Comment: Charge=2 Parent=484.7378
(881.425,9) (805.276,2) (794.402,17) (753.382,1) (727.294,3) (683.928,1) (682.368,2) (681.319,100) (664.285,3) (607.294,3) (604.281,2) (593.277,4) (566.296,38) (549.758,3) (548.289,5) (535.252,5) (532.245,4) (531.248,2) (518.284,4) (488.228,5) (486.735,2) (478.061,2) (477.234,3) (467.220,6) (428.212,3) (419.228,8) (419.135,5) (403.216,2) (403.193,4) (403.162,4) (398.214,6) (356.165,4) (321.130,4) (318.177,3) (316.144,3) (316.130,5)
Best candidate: SSIDFTGNK (secure)
Modifications: none
Calculated monoisotopic mass: 967.4611 Da
Intensity explained: 68%
Measured neutral mass: 967.461 Da
Peak labels:
y6: 681.319
y5: 566.296
y7: 794.402
y8: 881.425
y4: 419.228
y5-H2O: 548.289
b5-H2O: 532.245
y3: 318.177
int(IDFT): 477.234
y6-NH3: 664.285

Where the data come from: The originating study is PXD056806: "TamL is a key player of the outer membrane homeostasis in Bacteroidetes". Taxon: Flavobacterium johnsoniae. The study asks what the TamA-like lipoprotein TamL does in the Bacteroidota Flavobacterium johnsoniae, using an IPTG-controlled TamL depletion strain. Cells were grown with IPTG (TamL expressed) or without it (TamL depleted), and outer membrane fractions and outer membrane vesicles were compared by label-free proteomics, with lipidomics and pull-downs as further analyses. The sample: medium: CYE medium. Protease: trypsin. Run on timsTOF Pro.